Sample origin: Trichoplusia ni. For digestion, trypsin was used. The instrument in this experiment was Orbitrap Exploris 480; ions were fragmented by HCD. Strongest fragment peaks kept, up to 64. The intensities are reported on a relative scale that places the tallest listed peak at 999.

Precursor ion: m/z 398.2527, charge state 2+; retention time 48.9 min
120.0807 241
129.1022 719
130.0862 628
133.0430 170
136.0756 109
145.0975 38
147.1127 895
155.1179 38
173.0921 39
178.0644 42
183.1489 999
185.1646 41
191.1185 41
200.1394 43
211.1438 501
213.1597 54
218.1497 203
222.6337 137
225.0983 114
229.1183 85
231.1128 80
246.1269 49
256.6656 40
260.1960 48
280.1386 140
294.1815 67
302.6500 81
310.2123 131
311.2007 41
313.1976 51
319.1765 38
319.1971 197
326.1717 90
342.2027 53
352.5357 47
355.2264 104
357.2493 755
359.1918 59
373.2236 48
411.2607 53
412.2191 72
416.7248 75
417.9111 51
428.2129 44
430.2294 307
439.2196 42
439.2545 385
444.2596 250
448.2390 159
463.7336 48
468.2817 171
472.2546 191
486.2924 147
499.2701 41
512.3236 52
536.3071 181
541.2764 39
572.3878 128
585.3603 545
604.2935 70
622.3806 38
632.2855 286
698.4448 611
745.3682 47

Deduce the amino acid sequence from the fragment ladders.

Precursor neutral mass is 794.491 Da (m/z 398.2527, charge state 2+).

The y series is read from the C-terminus and starts from water plus a proton (19.018):
y1 147.1127: +128.0949 = K
y2 260.1960: +113.0833 = L/I
y3 357.2493: +97.0533 = P
y4 486.2924: +129.0431 = E
y5 585.3603: +99.0679 = V
y6 698.4448: +113.0845 = L/I
Intact peptide (MH+) less the final y ion: 97.05 = P

The b series is read from the N-terminus and starts from a proton (1.007):
b2 211.1438: +210.1365 = a mass that would fit L/I + P
b3 310.2123: +99.0685 = V
b4 439.2545: +129.0422 = E
b5 536.3071: +97.0526 = P
The gap from the last b ion to the whole peptide (MH+, less water) is 241.18, which corresponds to a mass that would fit K + L/I

PLVEPIK, calculated mass 794.490 Da, is the peptide that was matched. The mass differences alone cannot distinguish L from I.

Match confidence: very high
Annotation: 147.11 = y1 | 260.20 = y2 | 357.25 = y3 | 486.29 = y4 | 585.36 = y5 | 698.44 = y6 | 211.14 = b2 | 310.21 = b3 | 439.25 = b4 | 536.31 = b5 | 129.10 = y1-H2O | 130.09 = y1-NH3 | 468.28 = y4-H2O | 183.15 = a2 | 411.26 = a4 | 185.16 = LV-CO internal | 213.16 = LV internal | 229.12 = VE internal | 326.17 = VEP internal | 342.20 = LVE internal